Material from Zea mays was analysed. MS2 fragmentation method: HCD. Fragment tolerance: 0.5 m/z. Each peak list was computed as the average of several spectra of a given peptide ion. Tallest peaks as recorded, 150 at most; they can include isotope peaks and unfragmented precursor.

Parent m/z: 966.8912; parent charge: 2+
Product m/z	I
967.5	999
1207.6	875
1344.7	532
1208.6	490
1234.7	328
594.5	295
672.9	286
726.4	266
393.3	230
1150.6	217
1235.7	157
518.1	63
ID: NEC(+57.02)GGAHGYDNAFFSMR (90%)
Molecular formula: C81H113N25O27S2
Share of listed intensity explained: 62%
Residues whose order the peaks leave open: N1-G5, Y9-F14, S15-R17
Peak labels: 1207.6 -> y10; 1344.7 -> y11; 1208.6 -> y10 iso1; 672.9 -> y11^2; 726.4 -> b7; 393.3 -> y3; 1150.6 -> y9; 518.1 -> b5